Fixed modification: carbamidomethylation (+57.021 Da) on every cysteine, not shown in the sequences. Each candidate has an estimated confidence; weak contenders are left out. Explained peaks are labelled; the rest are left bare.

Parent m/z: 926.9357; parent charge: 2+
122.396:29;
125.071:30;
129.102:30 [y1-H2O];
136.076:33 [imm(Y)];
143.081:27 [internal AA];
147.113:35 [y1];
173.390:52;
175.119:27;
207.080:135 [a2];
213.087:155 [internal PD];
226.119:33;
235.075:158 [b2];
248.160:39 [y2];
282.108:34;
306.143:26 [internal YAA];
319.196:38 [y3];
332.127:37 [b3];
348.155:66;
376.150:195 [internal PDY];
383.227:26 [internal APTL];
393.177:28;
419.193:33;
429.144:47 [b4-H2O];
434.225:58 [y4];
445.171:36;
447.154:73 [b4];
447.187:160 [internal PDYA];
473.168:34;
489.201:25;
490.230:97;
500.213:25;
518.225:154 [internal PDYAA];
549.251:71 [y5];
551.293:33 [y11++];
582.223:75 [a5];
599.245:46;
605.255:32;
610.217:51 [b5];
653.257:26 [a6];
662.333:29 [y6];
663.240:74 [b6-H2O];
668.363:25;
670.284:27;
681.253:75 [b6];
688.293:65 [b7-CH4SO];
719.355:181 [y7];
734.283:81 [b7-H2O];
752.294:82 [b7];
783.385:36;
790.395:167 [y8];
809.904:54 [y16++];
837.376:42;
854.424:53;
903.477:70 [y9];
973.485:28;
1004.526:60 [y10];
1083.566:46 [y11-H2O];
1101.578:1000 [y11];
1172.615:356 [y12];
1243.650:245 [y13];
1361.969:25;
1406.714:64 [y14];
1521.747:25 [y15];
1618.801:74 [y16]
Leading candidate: M[Oxidation]SPDYAAPTLAGLDDATK
Match probability: 99%
Modifications: oxidation on M1
Chemical formula: C79H125N19O30S
Precursor mass error: +0.4 ppm
Share of listed intensity explained: 84%
Backbone bonds with an ion: 16 of 17
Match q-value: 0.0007
Precursor neutral mass: 1851.857 Da

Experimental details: Sample details: organism: human gut microbiota; material: fecal microbes (stool). Digestion: trypsin. Mass spectrometer: Orbitrap Fusion. Fragmentation method: HCD.